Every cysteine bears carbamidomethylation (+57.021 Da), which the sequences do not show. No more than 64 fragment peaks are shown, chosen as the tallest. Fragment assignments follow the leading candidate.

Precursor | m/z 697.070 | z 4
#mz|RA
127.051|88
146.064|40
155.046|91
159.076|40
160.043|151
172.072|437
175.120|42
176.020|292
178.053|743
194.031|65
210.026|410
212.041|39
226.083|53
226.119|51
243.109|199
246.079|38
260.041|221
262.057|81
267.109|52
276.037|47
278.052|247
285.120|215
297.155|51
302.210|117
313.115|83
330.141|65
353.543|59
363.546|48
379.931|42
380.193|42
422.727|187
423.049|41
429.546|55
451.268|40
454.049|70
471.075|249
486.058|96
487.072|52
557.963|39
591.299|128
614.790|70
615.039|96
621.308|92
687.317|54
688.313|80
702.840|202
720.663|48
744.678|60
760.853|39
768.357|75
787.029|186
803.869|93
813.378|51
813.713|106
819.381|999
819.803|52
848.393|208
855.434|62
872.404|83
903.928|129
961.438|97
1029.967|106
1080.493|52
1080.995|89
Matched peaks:
155.046	b2-NH3
159.076	int(AS)
172.072	b2
175.120	y1
226.083	b3-NH3
226.119	int(PQ)
243.109	b3
297.155	int(PGAA)
313.115	b4-NH3
330.141	b4
422.727	y7^2+
621.308	y11^2+
702.840	y12^2+
720.663	y19^3+
787.029	y22^3+
803.869	y14^2+
819.381	y23^3+
848.393	y24^3+
903.928	y16^2+
961.438	y17^2+
1029.967	y18^2+
1080.493	y19^2+
1080.995	y19^2+ M+1
Best candidate: GNASPGAATHDSLSDYGPQDSRPTPMR
Match confidence: 0.99
Mods: none
Elemental formula: C114H177N37O43S
Calculated monoisotopic mass: 2784.2522 Da
Explained intensity: 44%
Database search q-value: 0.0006
Source protein: Transcription factor 20 (TCF20, Q9UGU0)
Location: 963-989
Protein's organism: Homo sapiens
Order taken from the database: G1-N2, G6-A8, S12-L13, S14-D15, G17-D20, S21-M26

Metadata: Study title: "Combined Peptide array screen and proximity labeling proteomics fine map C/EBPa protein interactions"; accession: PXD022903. Organism of origin: Homo sapiens. Recorded for this sample: strain: NB4; material: cells; extract: neutravidin pulldown of biotinylated proteins; method: BioID, label-free DDA, Q Exactive HF-X. Enzymatic digestion was performed using trypsin. For these spectra the fragmentation method was HCD.